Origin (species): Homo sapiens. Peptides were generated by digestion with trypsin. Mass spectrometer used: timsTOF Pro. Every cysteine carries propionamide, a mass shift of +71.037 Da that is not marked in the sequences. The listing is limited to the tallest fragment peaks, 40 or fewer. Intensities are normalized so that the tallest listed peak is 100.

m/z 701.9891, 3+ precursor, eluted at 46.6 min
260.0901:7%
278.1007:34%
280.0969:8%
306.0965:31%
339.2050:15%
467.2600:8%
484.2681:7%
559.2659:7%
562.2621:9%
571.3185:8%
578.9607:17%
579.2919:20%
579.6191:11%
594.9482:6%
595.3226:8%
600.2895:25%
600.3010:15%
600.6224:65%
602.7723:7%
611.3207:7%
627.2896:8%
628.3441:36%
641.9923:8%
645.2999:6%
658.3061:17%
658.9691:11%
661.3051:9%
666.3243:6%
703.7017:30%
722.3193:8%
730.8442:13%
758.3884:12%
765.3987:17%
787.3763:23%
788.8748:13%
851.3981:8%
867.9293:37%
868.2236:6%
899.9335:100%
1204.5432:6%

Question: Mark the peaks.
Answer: 571.32 is y5 | 628.34 is y6 | 765.40 is y7 | 1204.54 is y10 | 602.77 is y10^2+ | 730.84 is y12^2+ | 787.38 is y13^2+ | 851.40 is y14^2+ | 899.93 is y15^2+ | 600.29 is y15^3+ | 658.31 is y16^3+ | 306.10 is b2 | 611.32 is y6-NH3 | 722.32 is y12-NH3^2+ | 867.93 is y15-CH4SO^2+ | 278.10 is a2 | 339.21 is int PQL | 467.26 is int PQLQ | 595.32 is int PQLQQ | 758.39 is int PQLQQY

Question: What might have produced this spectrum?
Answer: MCPQLQQYEM[Oxidation]HGPEGLR (confidence 0.99)